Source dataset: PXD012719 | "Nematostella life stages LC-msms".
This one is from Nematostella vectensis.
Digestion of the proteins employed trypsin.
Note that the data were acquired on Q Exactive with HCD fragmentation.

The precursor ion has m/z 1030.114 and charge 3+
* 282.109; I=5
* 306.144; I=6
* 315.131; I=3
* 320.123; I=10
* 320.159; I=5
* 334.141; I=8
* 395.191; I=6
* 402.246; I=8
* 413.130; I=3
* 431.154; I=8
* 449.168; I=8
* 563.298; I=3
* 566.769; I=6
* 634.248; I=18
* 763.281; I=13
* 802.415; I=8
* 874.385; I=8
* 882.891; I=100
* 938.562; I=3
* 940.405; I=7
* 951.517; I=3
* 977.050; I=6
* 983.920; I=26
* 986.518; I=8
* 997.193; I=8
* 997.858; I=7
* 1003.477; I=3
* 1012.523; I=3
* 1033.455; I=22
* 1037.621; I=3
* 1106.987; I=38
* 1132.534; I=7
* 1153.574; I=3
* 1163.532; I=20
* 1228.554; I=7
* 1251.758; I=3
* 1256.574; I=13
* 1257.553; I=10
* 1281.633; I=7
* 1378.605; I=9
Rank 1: [+42.0106]-SGFDQGEIFVSDPFGSEDQSDERDLNR (99%)
Modifications: acetylation on the N-terminus
Formula: C130H190N36O52
Monoisotopic mass: 3087.3330 Da
Matched intensity: 76%
From protein: DNA replication licensing factor MCM5 (NEMVEDRAFT_v1g238608, A7RIT1)
Residues: 2-28
Labelled peaks: y3 at 402.246 | y6 at 802.415 | y9 at 1132.534 | y9^2+ at 566.769 | y15^2+ at 882.891 | y16^2+ at 940.405 | y17^2+ at 983.920 | y18^2+ at 1033.455 | y19^2+ at 1106.987 | y20^2+ at 1163.532 | y22^2+ at 1256.574 | b3 at 334.141 | b4 at 449.168 | b6 at 634.248 | b7 at 763.281 | y15-17^2+ at 874.385 | b4-18 at 431.154 | a3 at 306.144 | int(QGE) at 315.131 | int(GFD) at 320.123